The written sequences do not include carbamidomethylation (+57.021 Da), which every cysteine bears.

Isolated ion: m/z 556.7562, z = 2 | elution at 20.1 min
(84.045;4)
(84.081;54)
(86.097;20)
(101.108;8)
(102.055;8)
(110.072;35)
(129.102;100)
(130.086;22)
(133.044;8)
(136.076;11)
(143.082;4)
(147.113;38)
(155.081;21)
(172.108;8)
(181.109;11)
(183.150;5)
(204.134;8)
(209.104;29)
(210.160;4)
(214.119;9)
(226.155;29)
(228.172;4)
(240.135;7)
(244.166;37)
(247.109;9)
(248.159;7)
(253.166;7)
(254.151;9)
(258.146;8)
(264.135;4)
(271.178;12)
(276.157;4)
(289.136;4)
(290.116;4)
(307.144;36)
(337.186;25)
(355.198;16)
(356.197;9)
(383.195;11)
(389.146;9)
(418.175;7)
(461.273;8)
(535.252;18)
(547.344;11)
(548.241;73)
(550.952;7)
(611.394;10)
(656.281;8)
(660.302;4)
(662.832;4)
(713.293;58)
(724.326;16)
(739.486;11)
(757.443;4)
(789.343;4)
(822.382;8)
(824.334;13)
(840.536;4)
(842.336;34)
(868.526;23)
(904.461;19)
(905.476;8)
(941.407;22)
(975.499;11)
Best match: [Carbamyl]-KVEGGYECK
Match probability: 0.99
Could also be: none close
Error: +0.9 ppm; From protein: Zinc fingers and homeoboxes protein 1 (ZHX1, Q9UKY1)
What each peak is:
84.045 imm(E-H2O)
84.081 imm(K-NH3)
101.108 imm(K)
102.055 imm(E)
129.102 y(1)-H2O+
130.086 y(1)-NH3+
133.044 imm(C(cam))
136.076 imm(Y)
147.113 y(1)+
172.108 b(1)+
253.166 b(2)-H2O+
254.151 b(2)-NH3+
271.178 b(2)+
289.136 y(2)-H2O+
290.116 y(2)-NH3+
307.144 y(2)+
383.195 b(3)-NH3+
418.175 y(3)-H2O+
548.241 prec-NH3++
660.302 b(6)-NH3+
713.293 y(6)+
789.343 b(7)-NH3+
842.336 y(7)+
941.407 y(8)+

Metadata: Material from Homo sapiens was analysed. The sample: strain: U2OS; treatment: untreated; time: 0 h; extract: His10-SUMO-2 conjugate purification (denaturing). The proteins were cleaved with trypsin. How were the ions fragmented? By HCD.